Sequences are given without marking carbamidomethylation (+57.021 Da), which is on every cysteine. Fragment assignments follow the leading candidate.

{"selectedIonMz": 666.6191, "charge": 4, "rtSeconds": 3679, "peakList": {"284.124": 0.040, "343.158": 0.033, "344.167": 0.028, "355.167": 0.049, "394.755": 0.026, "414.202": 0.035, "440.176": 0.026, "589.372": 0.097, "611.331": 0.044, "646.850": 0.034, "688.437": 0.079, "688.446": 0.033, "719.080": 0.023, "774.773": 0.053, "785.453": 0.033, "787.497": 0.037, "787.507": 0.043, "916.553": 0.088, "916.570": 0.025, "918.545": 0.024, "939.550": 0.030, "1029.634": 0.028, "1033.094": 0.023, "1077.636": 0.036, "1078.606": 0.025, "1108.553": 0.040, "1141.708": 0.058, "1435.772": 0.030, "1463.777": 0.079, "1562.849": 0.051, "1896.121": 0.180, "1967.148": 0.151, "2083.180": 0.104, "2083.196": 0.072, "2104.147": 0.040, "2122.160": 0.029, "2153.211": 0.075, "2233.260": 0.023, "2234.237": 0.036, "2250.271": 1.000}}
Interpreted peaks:
589.37,y5
688.44,y6 +V
787.51,y7 +V
916.55,y8 +E
1029.63,y9 +L
1896.12,y16
1967.15,y17 +A
2153.21,y19 +AD
2250.27,y20 +P
343.16,b3 +VEN
414.20,b4 +A
939.55,y16-H2O²⁺
1033.09,y18-NH3²⁺
2233.26,y20-NH3
284.12,internal PAD
Rank 1: VENAPADAPNIRCILLEVVSKVQK (prob. 90%)
Chemical formula: C116H199N33O36S | Calculated monoisotopic mass: 2662.4476 Da | Precursor mass error: -0.1 ppm | Matched intensity: 65% | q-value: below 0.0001 | Neutral mass: 2662.447 Da | Order not fixed by the main ion series: V1-N3, A6-D7, P9-L15, S20-K24

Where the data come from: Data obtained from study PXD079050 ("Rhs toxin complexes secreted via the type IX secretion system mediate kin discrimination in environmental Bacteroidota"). Biological source: Chryseobacterium nematophagum. The sample: material: culture supernatant (secreted proteins); genotype: wild type; time: overnight culture; extract: TCA precipitation. For digestion, trypsin was used. Source instrument: timsTOF HT.